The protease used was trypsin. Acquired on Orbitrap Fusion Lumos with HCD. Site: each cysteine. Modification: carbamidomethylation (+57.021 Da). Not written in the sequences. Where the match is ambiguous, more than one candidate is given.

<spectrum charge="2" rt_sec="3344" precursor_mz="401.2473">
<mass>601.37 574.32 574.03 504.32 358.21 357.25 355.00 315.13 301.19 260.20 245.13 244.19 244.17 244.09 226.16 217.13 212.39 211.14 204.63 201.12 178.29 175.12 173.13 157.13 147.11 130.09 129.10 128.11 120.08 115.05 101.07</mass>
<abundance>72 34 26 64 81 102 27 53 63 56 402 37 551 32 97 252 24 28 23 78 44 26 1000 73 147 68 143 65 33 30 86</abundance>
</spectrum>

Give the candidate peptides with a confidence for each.
1. TVPFLPK (confidence 0.99)

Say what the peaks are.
{"120.08": "imm F", "129.10": "y1-H2O", "130.09": "y1-NH3", "147.11": "y1", "173.13": "a2", "201.12": "b2", "211.14": "internal-LP", "217.13": "internal-PF-CO", "226.16": "y2-H2O", "244.17": "y2", "245.13": "internal-PF", "301.19": "y5²⁺", "357.25": "y3", "358.21": "internal-PFL", "504.32": "y4", "601.37": "y5"}

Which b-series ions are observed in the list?
b2.

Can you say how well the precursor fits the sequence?
Calculated m/z 401.2471 implies an error of +0.5 ppm.

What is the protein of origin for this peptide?
Dysbindin (DTNBP1, Q96EV8), residues 38 to 44.